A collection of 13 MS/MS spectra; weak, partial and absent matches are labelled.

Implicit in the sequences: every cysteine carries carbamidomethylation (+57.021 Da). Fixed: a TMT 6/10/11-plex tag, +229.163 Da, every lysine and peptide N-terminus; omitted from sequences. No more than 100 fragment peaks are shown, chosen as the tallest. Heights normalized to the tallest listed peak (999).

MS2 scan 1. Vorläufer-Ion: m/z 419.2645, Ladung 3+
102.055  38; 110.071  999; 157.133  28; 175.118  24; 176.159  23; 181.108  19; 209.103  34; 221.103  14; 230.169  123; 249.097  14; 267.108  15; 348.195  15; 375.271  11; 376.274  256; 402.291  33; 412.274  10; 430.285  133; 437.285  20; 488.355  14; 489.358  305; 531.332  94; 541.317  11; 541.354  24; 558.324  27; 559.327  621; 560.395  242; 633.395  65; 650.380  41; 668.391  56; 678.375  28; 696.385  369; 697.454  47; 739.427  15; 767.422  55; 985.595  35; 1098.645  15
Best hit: SLEHALK (0.90)
Annotation:
  376.27 y1
  489.36 y2
  560.40 y3
  697.45 y4
  430.29 b2
  559.33 b3
  696.39 b4
  767.42 b5
  412.27 b2-H2O
  541.32 b3-H2O
  678.38 b4-H2O
  402.29 a2
  531.33 a3
  668.39 a4
  739.43 a5
  181.11 internal HA-CO
  209.10 internal HA
  249.10 internal EH-H2O
  267.11 internal EH
  102.06 imm E
  110.07 imm H
  230.17 intact tag

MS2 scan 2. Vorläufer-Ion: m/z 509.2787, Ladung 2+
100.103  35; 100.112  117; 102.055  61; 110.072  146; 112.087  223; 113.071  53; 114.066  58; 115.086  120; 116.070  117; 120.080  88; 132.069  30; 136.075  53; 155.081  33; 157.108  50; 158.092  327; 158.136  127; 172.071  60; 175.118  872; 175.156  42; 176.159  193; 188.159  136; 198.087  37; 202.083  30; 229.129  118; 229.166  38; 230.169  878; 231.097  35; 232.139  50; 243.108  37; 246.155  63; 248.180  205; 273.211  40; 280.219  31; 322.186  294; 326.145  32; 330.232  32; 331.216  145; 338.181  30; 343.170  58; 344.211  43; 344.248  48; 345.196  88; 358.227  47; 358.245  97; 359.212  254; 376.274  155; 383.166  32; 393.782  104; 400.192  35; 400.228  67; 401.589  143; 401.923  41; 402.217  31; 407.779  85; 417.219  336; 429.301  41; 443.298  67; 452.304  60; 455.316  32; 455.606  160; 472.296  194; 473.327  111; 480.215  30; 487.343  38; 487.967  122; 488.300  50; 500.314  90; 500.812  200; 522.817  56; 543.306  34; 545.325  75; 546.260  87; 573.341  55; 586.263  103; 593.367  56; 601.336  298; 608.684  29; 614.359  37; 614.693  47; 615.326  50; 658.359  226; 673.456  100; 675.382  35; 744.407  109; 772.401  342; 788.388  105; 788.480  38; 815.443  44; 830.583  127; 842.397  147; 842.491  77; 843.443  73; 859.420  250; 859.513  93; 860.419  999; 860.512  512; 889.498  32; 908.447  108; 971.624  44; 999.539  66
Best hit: ELEGNAR (0.80)
Annotation:
  175.12 y1
  246.16 y2
  417.22 y4
  546.26 y5
  359.21 b1
  472.30 b2
  601.34 b3
  658.36 b4
  772.40 b5
  843.44 b6
  157.11 y1-H2O
  158.09 y1-NH3
  229.13 y2-NH3
  343.17 y3-NH3
  400.19 y4-NH3
  331.22 a1
  573.34 a3
  744.41 a5
  815.44 a6
  243.11 internal GNA
  102.06 imm E
  112.09 imm R-NH3
  230.17 intact tag

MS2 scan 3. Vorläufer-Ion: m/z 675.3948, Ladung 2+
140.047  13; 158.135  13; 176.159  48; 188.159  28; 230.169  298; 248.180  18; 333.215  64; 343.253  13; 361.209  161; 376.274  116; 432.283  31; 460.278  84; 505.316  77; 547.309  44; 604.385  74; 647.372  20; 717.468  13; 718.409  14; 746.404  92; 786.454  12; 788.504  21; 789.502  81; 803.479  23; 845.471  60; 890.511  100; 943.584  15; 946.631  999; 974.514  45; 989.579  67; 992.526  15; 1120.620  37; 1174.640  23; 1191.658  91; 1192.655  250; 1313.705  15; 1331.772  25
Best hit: MVSQAVEK (0.95)
Annotation:
  376.27 y1
  505.32 y2
  604.39 y3
  803.48 y5
  890.51 y6
  989.58 y7
  361.21 b1
  460.28 b2
  547.31 b3
  746.40 b5
  845.47 b6
  974.51 b7
  786.45 y5-NH3
  333.22 a1
  432.28 a2
  718.41 a5
  230.17 intact tag

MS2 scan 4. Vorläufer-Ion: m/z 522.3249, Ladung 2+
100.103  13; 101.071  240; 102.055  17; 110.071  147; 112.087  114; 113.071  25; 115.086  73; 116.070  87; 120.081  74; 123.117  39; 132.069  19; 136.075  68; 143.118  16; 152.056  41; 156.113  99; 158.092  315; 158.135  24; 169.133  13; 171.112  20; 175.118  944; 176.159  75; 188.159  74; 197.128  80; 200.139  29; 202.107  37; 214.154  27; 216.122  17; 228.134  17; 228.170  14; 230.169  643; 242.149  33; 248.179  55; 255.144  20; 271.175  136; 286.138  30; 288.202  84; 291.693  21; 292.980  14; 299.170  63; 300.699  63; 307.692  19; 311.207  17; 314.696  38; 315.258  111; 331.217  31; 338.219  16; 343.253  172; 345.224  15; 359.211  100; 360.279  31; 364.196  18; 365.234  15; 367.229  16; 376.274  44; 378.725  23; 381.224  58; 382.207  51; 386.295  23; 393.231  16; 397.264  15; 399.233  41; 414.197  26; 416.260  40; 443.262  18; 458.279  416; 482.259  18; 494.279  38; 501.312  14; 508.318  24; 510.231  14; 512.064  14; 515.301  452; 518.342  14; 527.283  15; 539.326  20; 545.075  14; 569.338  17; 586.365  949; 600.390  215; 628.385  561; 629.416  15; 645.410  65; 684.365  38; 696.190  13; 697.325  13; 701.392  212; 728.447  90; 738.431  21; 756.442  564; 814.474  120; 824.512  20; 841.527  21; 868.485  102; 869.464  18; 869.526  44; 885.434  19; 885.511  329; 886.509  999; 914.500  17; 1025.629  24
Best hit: LDGIQIR (0.85)
Annotation:
  175.12 y1
  288.20 y2
  416.26 y3
  586.37 y5
  701.39 y6
  343.25 b1
  458.28 b2
  515.30 b3
  628.39 b4
  756.44 b5
  869.53 b6
  158.09 y1-NH3
  271.18 y2-NH3
  399.23 y3-NH3
  569.34 y5-NH3
  684.37 y6-NH3
  738.43 b5-H2O
  315.26 a1
  600.39 a4
  728.45 a5
  841.53 a6
  143.12 internal GI-CO
  171.11 internal GI
  214.15 internal IQ-CO
  242.15 internal IQ
  286.14 internal DGI
  299.17 internal GIQ
  414.20 internal DGIQ
  101.07 imm Q
  112.09 imm R-NH3
  230.17 intact tag

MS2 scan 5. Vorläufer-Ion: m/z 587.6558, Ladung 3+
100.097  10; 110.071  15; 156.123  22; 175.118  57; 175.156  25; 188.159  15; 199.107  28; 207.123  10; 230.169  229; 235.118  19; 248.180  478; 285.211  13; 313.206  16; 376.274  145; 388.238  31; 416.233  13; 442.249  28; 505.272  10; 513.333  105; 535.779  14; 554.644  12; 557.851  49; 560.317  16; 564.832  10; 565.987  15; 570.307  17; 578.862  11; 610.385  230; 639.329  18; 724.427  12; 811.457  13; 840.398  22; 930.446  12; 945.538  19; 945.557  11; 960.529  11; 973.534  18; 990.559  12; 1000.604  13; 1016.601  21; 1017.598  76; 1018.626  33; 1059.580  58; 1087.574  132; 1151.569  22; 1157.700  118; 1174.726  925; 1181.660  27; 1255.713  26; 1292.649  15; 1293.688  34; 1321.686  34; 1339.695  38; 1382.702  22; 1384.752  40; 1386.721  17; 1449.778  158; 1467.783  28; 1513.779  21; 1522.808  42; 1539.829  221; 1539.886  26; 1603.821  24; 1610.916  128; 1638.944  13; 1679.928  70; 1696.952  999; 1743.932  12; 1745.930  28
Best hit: unidentified

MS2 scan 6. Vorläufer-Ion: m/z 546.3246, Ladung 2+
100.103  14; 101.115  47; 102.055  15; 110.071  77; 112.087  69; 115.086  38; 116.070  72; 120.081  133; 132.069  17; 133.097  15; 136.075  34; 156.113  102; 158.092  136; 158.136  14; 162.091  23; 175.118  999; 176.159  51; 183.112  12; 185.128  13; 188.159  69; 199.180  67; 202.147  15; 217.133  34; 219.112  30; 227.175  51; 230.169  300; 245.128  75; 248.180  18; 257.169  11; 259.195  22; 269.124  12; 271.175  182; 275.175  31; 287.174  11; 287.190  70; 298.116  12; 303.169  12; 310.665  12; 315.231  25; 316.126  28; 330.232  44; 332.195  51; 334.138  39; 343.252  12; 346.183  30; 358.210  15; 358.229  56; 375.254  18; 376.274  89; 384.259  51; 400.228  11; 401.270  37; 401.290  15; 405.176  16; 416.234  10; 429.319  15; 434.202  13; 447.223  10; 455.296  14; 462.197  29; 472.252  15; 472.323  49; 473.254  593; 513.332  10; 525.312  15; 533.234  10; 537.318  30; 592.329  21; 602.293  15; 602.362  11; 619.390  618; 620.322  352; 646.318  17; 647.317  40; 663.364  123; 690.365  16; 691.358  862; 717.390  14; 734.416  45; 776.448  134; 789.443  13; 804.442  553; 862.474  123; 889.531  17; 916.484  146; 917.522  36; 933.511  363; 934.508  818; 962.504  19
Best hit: GADFALIR (0.98)
Annotation:
  175.12 y1
  401.29 y3
  472.32 y4
  619.39 y5
  734.42 y6
  287.19 b1
  358.23 b2
  473.25 b3
  620.32 b4
  691.36 b5
  804.44 b6
  917.52 b7
  158.09 y1-NH3
  271.18 y2-NH3
  384.26 y3-NH3
  455.30 y4-NH3
  602.36 y5-NH3
  717.39 y6-NH3
  259.20 a1
  330.23 a2
  592.33 a4
  663.36 a5
  776.45 a6
  889.53 a7
  537.32 precursor-H2O^2
  185.13 internal AL
  199.18 internal LI-CO
  219.11 internal FA
  227.18 internal LI
  332.20 internal FAL
  334.14 internal ADF
  405.18 internal ADFA
  447.22 internal DFAL
  112.09 imm R-NH3
  120.08 imm F
  230.17 intact tag

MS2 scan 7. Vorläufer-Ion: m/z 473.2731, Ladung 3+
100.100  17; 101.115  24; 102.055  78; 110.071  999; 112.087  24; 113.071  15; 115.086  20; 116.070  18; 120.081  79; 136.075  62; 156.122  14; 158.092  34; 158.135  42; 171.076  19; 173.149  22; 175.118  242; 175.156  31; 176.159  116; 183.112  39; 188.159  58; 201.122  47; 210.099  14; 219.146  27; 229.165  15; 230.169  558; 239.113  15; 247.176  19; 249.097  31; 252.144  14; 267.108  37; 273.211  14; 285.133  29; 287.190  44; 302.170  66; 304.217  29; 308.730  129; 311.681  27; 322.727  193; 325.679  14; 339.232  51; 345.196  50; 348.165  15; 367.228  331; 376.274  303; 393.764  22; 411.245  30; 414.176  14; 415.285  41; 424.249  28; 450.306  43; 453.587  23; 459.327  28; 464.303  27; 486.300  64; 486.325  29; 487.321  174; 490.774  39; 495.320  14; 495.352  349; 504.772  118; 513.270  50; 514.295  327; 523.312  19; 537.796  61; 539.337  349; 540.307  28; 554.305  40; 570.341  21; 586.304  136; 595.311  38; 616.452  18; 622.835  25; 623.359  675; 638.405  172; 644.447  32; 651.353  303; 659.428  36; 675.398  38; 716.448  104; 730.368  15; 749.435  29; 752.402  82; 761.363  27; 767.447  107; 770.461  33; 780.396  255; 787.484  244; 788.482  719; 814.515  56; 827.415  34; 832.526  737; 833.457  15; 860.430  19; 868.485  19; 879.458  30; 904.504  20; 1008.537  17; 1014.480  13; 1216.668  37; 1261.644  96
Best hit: HFHEVYK (0.90)
Annotation:
  376.27 y1
  539.34 y2
  638.41 y3
  767.45 y4
  904.50 y5
  367.23 b1
  514.30 b2
  651.35 b3
  780.40 b4
  879.46 b5
  749.44 y4-H2O
  339.23 a1
  486.30 a2
  623.36 a3
  752.40 a4
  239.11 internal HE-CO
  249.10 internal HE-H2O
  267.11 internal HE
  285.13 internal FH
  414.18 internal FHE
  102.06 imm E
  110.07 imm H
  120.08 imm F
  136.08 imm Y
  230.17 intact tag

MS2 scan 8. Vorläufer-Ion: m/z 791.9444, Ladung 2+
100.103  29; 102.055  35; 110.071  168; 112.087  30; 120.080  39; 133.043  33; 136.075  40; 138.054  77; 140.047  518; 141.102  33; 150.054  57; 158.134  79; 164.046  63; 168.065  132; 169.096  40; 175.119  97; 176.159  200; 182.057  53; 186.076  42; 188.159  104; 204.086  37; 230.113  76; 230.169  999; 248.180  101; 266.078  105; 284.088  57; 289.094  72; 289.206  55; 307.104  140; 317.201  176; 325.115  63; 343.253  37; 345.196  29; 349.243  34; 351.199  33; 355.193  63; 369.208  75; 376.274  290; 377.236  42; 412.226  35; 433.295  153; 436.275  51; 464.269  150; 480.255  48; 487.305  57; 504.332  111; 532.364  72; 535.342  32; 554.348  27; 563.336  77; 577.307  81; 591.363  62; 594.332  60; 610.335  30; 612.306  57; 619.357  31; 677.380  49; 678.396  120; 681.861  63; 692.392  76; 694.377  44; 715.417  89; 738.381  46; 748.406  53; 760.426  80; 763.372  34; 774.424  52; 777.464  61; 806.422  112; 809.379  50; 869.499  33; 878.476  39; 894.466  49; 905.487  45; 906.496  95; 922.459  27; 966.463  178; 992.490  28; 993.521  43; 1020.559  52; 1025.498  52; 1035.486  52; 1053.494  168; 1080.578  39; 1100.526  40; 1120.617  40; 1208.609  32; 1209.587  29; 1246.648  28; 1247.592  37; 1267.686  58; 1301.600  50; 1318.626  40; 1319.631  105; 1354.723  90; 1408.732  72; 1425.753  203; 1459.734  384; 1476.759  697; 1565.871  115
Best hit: SFVNEVSSQK (0.99)
Annotation:
  376.27 y1
  504.33 y2
  591.36 y3
  678.40 y4
  777.46 y5
  317.20 b1
  464.27 b2
  563.34 b3
  677.38 b4
  806.42 b5
  905.49 b6
  487.31 y2-NH3
  289.21 a1
  436.28 a2
  535.34 a3
  102.06 imm E
  120.08 imm F
  230.17 intact tag

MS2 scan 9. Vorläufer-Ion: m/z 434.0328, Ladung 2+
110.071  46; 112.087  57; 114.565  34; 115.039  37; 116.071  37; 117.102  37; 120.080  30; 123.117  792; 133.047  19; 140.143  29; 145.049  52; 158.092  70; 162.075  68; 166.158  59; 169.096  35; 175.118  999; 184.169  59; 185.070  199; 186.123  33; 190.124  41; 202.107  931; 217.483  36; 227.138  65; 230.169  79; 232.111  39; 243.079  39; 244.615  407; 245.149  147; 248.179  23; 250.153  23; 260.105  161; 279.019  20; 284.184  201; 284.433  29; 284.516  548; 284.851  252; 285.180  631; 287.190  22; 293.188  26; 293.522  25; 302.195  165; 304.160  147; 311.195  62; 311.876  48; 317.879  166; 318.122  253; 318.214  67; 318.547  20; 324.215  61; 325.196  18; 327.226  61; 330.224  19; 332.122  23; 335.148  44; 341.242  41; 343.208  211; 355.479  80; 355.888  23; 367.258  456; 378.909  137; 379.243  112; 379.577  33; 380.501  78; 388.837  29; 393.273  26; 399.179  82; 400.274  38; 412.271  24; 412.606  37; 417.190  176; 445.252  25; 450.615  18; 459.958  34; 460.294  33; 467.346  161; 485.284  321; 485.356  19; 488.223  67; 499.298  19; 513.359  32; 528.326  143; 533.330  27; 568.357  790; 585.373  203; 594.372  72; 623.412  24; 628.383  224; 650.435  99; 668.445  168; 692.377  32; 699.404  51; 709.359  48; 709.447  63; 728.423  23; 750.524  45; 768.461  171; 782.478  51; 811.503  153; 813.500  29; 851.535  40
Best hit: no peptide assigned

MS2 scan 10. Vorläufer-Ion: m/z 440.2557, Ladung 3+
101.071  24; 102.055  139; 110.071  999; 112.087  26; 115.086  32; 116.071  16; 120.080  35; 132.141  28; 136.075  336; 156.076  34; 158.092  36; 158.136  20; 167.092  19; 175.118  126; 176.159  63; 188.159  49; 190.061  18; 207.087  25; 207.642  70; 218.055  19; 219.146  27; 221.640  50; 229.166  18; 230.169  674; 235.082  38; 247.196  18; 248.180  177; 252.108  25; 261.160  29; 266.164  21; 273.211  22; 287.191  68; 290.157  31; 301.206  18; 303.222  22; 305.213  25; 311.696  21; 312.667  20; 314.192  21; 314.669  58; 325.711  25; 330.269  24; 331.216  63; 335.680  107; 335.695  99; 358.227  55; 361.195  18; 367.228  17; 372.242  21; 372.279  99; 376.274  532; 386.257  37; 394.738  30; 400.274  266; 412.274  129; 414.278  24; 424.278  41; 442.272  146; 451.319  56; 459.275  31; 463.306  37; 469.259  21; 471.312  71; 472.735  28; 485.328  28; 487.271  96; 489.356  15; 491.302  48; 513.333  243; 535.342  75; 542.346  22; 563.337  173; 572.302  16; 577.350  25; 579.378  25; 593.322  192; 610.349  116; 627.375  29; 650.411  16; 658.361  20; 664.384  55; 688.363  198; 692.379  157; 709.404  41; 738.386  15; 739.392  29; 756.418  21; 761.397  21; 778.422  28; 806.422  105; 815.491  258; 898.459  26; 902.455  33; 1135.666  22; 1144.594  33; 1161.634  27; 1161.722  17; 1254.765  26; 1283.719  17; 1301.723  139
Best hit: GLYENHK (0.85)
Annotation:
  376.27 y1
  513.33 y2
  627.38 y3
  314.19 y3^2
  756.42 y4
  287.19 b1
  400.27 b2
  563.34 b3
  692.38 b4
  806.42 b5
  610.35 y3-NH3
  739.39 y4-NH3
  902.46 y5-NH3
  372.28 a2
  535.34 a3
  664.38 a4
  778.42 a5
  252.11 internal NH
  102.06 imm E
  110.07 imm H
  136.08 imm Y
  230.17 intact tag

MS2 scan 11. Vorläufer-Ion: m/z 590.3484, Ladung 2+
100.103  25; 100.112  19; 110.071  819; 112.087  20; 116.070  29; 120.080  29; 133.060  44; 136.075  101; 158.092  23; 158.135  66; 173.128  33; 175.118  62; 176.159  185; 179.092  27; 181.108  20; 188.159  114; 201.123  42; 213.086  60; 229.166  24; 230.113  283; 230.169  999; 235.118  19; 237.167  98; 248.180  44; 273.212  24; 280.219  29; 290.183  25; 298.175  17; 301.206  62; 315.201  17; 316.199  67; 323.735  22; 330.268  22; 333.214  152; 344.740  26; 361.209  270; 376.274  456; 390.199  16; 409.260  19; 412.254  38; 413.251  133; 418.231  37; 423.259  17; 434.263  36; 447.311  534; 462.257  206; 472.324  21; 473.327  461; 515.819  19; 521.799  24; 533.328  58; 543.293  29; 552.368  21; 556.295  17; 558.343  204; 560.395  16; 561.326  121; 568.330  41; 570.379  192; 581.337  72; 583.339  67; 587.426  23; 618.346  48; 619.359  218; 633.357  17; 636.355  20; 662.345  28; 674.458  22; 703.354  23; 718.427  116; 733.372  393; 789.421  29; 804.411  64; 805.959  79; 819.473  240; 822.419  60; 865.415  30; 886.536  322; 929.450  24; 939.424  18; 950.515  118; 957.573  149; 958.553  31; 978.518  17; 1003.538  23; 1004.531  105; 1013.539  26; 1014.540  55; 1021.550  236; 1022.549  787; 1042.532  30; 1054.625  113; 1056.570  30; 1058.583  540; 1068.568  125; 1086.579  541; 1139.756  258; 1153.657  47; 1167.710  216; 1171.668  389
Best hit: MTVGDAK (0.80)
Annotation:
  376.27 y1
  447.31 y2
  619.36 y4
  718.43 y5
  819.47 y6
  361.21 b1
  462.26 b2
  561.33 b3
  618.35 b4
  733.37 b5
  804.41 b6
  333.21 a1
  434.26 a2
  533.33 a3
  581.34 precursor-H2O^2
  230.17 intact tag

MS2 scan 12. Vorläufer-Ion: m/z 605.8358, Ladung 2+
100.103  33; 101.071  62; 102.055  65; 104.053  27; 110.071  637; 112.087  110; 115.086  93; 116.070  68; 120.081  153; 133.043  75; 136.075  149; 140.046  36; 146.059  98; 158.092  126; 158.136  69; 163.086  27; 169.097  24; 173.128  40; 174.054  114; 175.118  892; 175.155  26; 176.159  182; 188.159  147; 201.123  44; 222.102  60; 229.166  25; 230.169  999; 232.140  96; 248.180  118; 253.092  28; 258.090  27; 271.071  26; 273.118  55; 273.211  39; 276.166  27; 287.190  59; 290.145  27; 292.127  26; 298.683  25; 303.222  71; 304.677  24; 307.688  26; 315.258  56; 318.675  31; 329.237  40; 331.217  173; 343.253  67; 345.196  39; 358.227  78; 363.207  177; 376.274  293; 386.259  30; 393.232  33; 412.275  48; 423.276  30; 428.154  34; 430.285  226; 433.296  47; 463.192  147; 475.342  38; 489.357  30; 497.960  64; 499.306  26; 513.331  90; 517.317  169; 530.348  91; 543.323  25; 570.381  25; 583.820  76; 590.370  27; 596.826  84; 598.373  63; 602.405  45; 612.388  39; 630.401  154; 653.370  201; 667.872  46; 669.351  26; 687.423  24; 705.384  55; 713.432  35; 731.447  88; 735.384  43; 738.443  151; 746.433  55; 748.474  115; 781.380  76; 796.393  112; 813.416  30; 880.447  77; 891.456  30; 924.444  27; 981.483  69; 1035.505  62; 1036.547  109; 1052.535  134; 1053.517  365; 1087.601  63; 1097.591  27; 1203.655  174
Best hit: no confident match

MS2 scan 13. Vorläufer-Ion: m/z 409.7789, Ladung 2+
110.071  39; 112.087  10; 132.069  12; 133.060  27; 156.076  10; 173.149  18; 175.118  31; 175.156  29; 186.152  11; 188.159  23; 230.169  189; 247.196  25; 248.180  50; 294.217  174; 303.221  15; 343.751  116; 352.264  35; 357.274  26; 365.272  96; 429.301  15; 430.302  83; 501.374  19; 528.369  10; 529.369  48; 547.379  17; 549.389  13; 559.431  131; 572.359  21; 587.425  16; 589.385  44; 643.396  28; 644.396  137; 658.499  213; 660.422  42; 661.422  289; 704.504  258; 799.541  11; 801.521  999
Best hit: no reliable match

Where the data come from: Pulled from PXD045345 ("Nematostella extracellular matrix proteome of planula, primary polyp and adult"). Biological source: Nematostella vectensis. Protease used: trypsin. Recorded on Q Exactive.